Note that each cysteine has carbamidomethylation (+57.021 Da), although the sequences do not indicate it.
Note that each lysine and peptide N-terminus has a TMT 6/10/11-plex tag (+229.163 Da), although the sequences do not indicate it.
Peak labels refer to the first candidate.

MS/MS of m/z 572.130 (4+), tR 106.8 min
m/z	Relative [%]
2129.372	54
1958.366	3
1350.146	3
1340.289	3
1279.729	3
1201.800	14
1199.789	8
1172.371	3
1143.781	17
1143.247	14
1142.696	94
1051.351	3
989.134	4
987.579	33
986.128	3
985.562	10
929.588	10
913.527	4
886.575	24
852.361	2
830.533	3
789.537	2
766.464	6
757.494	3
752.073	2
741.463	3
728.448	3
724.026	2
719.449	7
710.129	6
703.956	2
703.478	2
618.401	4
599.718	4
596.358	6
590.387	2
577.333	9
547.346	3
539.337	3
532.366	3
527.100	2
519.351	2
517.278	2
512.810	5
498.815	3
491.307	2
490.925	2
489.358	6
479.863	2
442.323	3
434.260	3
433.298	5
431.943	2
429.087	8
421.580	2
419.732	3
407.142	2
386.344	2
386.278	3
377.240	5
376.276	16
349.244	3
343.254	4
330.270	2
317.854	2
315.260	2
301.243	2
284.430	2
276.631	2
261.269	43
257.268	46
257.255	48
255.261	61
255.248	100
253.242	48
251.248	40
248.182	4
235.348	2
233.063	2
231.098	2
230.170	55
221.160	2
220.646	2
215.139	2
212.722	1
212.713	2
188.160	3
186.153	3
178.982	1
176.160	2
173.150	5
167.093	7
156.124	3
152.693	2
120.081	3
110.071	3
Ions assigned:
ion	m/z
y1 +K	376.276
y2 +I	489.358
y3 +E	618.401
y4 +T	719.449
y6 +PI	929.588
b1 +I	343.254
b3^2 +AK	386.278
b4 +D	886.575
b10^3	599.718
a1	315.260
p^2	1143.247
tag ion	230.170
Proposed peptide: IAKDIKPITEIK - 0.90
Molecular formula: C95[13C]16H193N19[15N]4O26
Theoretical neutral mass: 2284.4905 Da
Intensity explained: 15%
Cleavages seen: 8 of 11
From protein: Fatty acid-binding protein, liver-type (A0A3Q2GN34)
Protein positions: 31-42
Measured neutral mass: 2284.491 Da

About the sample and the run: The sample was sourced from Cyprinodon variegatus. Conditions of this sample: run type: fraction series; material: liver; sex: male; TMT mix: 5 ethinyl estradiol 100 ng/L pools and 5 solvent control (DMSO) pools; time: 7 days exposure. Peptides were produced with trypsin as the protease. Acquired on LTQ Orbitrap Elite.